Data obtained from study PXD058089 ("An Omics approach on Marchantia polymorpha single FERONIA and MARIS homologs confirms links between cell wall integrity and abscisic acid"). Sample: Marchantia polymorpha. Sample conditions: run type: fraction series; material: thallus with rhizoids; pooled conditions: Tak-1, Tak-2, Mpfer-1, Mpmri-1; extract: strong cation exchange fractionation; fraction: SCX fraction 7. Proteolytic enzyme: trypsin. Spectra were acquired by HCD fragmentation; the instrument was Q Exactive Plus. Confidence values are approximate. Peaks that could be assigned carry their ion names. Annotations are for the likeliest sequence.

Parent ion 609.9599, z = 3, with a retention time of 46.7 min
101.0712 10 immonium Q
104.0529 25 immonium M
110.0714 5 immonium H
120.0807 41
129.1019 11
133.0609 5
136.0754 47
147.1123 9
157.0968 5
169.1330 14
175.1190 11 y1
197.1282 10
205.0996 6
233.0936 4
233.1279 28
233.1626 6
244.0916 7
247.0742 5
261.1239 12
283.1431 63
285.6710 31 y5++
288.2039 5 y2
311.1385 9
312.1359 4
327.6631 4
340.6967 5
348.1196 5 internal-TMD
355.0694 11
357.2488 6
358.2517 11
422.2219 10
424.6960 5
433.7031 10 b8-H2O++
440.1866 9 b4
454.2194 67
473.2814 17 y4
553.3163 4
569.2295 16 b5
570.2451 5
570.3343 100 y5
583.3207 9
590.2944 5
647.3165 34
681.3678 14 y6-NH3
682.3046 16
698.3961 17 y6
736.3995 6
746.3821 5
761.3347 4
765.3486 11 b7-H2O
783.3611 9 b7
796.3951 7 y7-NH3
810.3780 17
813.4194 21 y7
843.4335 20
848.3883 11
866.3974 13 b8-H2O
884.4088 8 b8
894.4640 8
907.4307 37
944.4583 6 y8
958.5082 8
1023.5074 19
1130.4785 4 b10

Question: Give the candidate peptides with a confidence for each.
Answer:
1) SSHQELTTMDQPGQLR [confident]

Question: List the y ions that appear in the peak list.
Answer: y1, y2, y4, y5, y6, y7 and y8.

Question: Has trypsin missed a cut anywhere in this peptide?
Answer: No.

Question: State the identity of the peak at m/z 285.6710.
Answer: m/z 285.6710 is identified as y5++, representing the last 5 residues (PGQLR), charge 2+.

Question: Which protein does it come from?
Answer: RRM domain-containing protein (AXG93_3040s1210, A0A176W113), residues 153 to 168 (not unique: other genes encoding it, 1).